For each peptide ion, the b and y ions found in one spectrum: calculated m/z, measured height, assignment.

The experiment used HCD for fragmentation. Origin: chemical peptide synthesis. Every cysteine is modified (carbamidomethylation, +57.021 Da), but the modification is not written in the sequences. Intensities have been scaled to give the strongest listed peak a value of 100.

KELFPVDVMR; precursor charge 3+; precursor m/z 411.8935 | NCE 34
m/z 175.119: 48 [y_1] / m/z 258.145: 16 [b_2]
m/z 306.159: 15 [y_2] / m/z 358.692: 5 [y_6 2+]
m/z 371.229: 13 [b_3] / m/z 405.228: 43 [y_3]
m/z 518.297: 87 [b_4] / m/z 520.255: 100 [y_4]
m/z 615.350: 8 [b_5] / m/z 619.323: 16 [y_5]
m/z 716.376: 6 [y_6] / m/z 829.445: 2 [b_7]

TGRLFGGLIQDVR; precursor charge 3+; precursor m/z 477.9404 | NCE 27
m/z 159.076: 1 [b_2] / m/z 175.119: 7 [y_1]
m/z 259.140: 6 [y_4 2+] / m/z 274.187: 51 [y_2]
m/z 315.178: 1 [b_3] / m/z 315.682: 18 [y_5 2+]
m/z 345.190: 4 [b_7 2+] / m/z 389.214: 24 [y_3]
m/z 401.732: 9 [b_8 2+] / m/z 428.262: 3 [b_4]
m/z 458.274: 1 [b_9 2+] / m/z 517.273: 97 [y_4]
m/z 575.330: 4 [b_5] / m/z 630.357: 46 [y_5]
m/z 632.352: 6 [b_6] / m/z 665.883: 5 [y_12 2+]
m/z 689.373: 49 [b_7] / m/z 743.441: 2 [y_6]
m/z 800.462: 2 [y_7] / m/z 802.457: 100 [b_8]
m/z 857.484: 3 [y_8] / m/z 915.541: 11 [b_9]

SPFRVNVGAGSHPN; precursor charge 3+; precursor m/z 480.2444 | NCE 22
m/z 133.061: 27 [y_1] / m/z 185.092: 20 [b_2]
m/z 230.114: 40 [y_2] / m/z 291.635: 13 [y_6 2+]
m/z 320.146: 20 [y_7 2+] / m/z 351.190: 53 [b_6 2+]
m/z 369.680: 13 [y_8 2+] / m/z 400.724: 60 [b_7 2+]
m/z 429.235: 40 [b_8 2+] / m/z 464.754: 20 [b_9 2+]
m/z 511.226: 60 [y_5] / m/z 554.286: 7 [y_11 2+]
m/z 582.263: 40 [y_6] / m/z 587.330: 7 [b_5]
m/z 605.310: 20 [b_12 2+] / m/z 627.821: 80 [y_12 2+]
m/z 639.284: 100 [y_7] / m/z 676.347: 13 [y_13 2+]
m/z 701.373: 47 [b_6] / m/z 738.353: 7 [y_8]
m/z 800.441: 13 [b_7] / m/z 857.463: 7 [b_8]

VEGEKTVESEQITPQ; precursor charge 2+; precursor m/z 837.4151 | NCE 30
m/z 147.076: 12 [y_1] / m/z 229.118: 2 [b_2]
m/z 244.129: 100 [y_2] / m/z 345.177: 15 [y_3]
m/z 415.182: 2 [b_4] / m/z 543.277: 2 [b_5]
m/z 608.788: 3 [b_11 2+] / m/z 644.325: 4 [b_6]
m/z 715.854: 3 [b_13 2+] / m/z 743.393: 3 [b_7]
m/z 872.436: 5 [b_8] / m/z 959.468: 2 [b_9]
m/z 1088.511: 3 [b_10] / m/z 1216.569: 6 [b_11]
m/z 1329.653: 4 [b_12] / m/z 1430.701: 9 [b_13]

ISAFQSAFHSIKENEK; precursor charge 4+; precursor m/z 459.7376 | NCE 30
m/z 147.113: 15 [y_1] / m/z 201.123: 18 [b_2]
m/z 272.160: 5 [b_3] / m/z 380.714: 2 [y_6 2+]
m/z 390.198: 8 [y_3] / m/z 419.229: 2 [b_4]
m/z 424.230: 5 [y_7 2+] / m/z 492.759: 25 [y_8 2+]
m/z 519.241: 6 [y_4] / m/z 522.263: 11 [y_13 3+]
m/z 545.942: 2 [y_14 3+] / m/z 547.287: 2 [b_5]
m/z 566.293: 19 [y_9 2+] / m/z 574.953: 3 [y_15 3+]
m/z 601.812: 20 [y_10 2+] / m/z 645.328: 100 [y_11 2+]
m/z 647.336: 10 [y_5] / m/z 709.357: 35 [y_12 2+]
m/z 760.420: 7 [y_6] / m/z 782.891: 47 [y_13 2+]
m/z 818.410: 2 [y_14 2+] / m/z 847.452: 24 [y_7]
m/z 984.511: 9 [y_8] / m/z 1131.579: 2 [y_9]
m/z 1289.648: 2 [y_11]

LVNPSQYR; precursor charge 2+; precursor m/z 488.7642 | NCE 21
m/z 213.160: 46 [b_2] / m/z 325.666: 8 [y_5 2+]
m/z 327.203: 30 [b_3] / m/z 338.182: 2 [y_2]
m/z 382.688: 52 [y_6 2+] / m/z 432.222: 4 [y_7 2+]
m/z 466.241: 1 [y_3] / m/z 553.273: 3 [y_4]
m/z 650.326: 68 [y_5] / m/z 764.369: 100 [y_6]
m/z 863.437: 5 [y_7]

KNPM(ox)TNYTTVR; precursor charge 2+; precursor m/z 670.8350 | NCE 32
m/z 175.119: 12 [y_1] / m/z 243.145: 26 [b_2]
m/z 274.187: 3 [y_2] / m/z 340.198: 1 [b_3]
m/z 375.235: 6 [y_3] / m/z 476.283: 11 [y_4]
m/z 487.233: 2 [b_4] / m/z 501.240: 3 [y_8 2+]
m/z 549.766: 100 [y_9 2+] / m/z 606.788: 10 [y_10 2+]
m/z 639.346: 34 [y_5] / m/z 753.389: 17 [y_6]
m/z 854.437: 37 [y_7] / m/z 966.435: 1 [b_8]
m/z 1001.472: 9 [y_8] / m/z 1098.525: 72 [y_9]
m/z 1212.568: 10 [y_10]

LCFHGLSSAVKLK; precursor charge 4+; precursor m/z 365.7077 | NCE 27
m/z 147.113: 34 [y_1] / m/z 194.650: 2 [y_3 2+]
m/z 244.184: 18 [y_4 2+] / m/z 260.197: 59 [y_2]
m/z 274.122: 15 [b_2] / m/z 279.628: 9 [b_4 2+]
m/z 279.702: 25 [y_5 2+] / m/z 308.139: 8 [b_5 2+]
m/z 323.218: 29 [y_6 2+] / m/z 347.213: 26 [y_10 3+]
m/z 366.734: 31 [y_7 2+] / m/z 388.292: 81 [y_3]
m/z 396.236: 42 [y_11 3+] / m/z 449.580: 100 [y_12 3+]
m/z 451.787: 28 [y_9 2+] / m/z 487.360: 100 [y_4]
m/z 520.317: 51 [y_10 2+] / m/z 558.397: 75 [y_5]
m/z 600.813: 4 [b_11 2+] / m/z 615.271: 47 [b_5]
m/z 645.429: 65 [y_6] / m/z 728.355: 3 [b_6]
m/z 732.461: 64 [y_7] / m/z 815.387: 4 [b_7]
m/z 902.567: 7 [y_9] / m/z 973.456: 2 [b_9]

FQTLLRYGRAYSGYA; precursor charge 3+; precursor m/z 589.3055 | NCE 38
m/z 276.134: 20 [b_2] / m/z 377.182: 5 [b_3]
m/z 568.322: 5 [b_9 2+] / m/z 582.283: 3 [y_10 2+]
m/z 638.825: 5 [y_11 2+] / m/z 695.367: 17 [y_12 2+]
m/z 745.891: 100 [y_13 2+] / m/z 757.399: 4 [b_13 2+]
m/z 809.920: 39 [y_14 2+] / m/z 838.931: 2 [b_14 2+]
m/z 844.395: 5 [y_8] / m/z 1007.458: 11 [y_9]

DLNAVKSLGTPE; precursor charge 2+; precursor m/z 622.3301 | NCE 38
m/z 148.060: 3 [y_1] / m/z 229.118: 8 [b_2]
m/z 245.113: 100 [y_2] / m/z 343.161: 20 [b_3]
m/z 346.161: 2 [y_3] / m/z 414.198: 19 [b_4]
m/z 513.267: 3 [b_5] / m/z 728.394: 1 [b_7]
m/z 731.393: 1 [y_7]

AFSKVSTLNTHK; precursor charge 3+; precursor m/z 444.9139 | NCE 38
m/z 147.113: 24 [y_1] / m/z 219.113: 32 [b_2]
m/z 250.135: 2 [y_4 2+] / m/z 284.172: 100 [y_2]
m/z 306.145: 8 [b_3] / m/z 306.677: 3 [y_5 2+]
m/z 385.219: 53 [y_3] / m/z 400.717: 2 [y_7 2+]
m/z 499.262: 85 [y_4] / m/z 514.298: 9 [y_9 2+]
m/z 533.308: 16 [b_5] / m/z 557.814: 8 [y_10 2+]
m/z 612.346: 39 [y_5] / m/z 620.340: 7 [b_6]
m/z 631.349: 2 [y_11 2+] / m/z 713.394: 25 [y_6]
m/z 721.388: 6 [b_7] / m/z 800.426: 98 [y_7]
m/z 899.495: 66 [y_8] / m/z 1027.589: 3 [y_9]
m/z 1114.621: 2 [y_10]